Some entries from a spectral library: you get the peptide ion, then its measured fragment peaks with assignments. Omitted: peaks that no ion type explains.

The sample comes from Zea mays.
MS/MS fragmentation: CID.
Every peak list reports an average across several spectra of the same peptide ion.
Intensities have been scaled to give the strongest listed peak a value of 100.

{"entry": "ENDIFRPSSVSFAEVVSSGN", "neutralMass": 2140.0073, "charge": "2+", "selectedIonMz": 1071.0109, "mass_to_charge": [347.112,364.141,371.180,445.193,463.207,472.205,562.269,691.312,725.839,775.363,790.359,831.373,831.889,839.889,840.399,889.426,889.936,909.416,932.951,995.964,996.455,1095.491,1145.549,1182.527], "int": [17.6,66.7,13.9,15.4,67.5,20.7,41.0,33.6,18.5,79.1,78.9,18.7,19.7,63.9,100.0,45.7,69.9,18.9,62.8,12.2,40.0,27.0,13.4,13.6], "annotation": ["y4-NH3","y4","internal PSSV","y5-H2O","y5","b4","y6","y7","b13^2","b6","b14^2","b15-NH3^2","b15-NH3^2 iso1","b15^2","b15^2 iso1","b16^2","b16^2 iso1","y9","b17^2","b19-H2O^2","y10","y11","b10","y12"]}
Probability correct: 99%

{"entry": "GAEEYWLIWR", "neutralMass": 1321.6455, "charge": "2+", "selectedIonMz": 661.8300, "mass_to_charge": [258.103,361.190,387.144,474.274,522.206,550.206,587.356,589.287,708.279,736.280,773.435,821.373,849.359,850.375,936.499,1065.539,1194.586], "int": [10.3,17.9,12.2,81.8,10.2,15.2,78.5,6.1,9.8,25.5,100.0,3.8,16.1,7.7,91.4,39.0,13.5], "annotation": ["b3","y2","b4","y3","a5","b5","y4","y8-NH3^2","a6","b6","y5","a7","b7","b7 iso1","y6","y7","y8"]}
Probability correct: 99%

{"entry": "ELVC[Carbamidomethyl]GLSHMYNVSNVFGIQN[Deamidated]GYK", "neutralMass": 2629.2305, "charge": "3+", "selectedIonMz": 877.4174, "mass_to_charge": [243.129,482.217,610.275,652.782,693.310,702.315,723.357,736.825,745.834,780.378,793.846,802.852,803.350,852.388,927.443,1026.513,1140.552,1145.012,1227.586], "int": [7.7,19.1,24.2,29.9,11.4,26.5,18.4,19.1,14.9,75.8,20.3,12.3,20.8,38.5,100.0,14.9,14.3,10.9,14.2], "annotation": ["b2","y4","y5","b11^2","b12-H2O^2","b12^2","y6","b13-H2O^2","b13^2","y7","b14-H2O^2","b14^2","b14^2 iso1","b15^2","y8","y9","y10","y20^2","y11"]}
Probability correct: 98%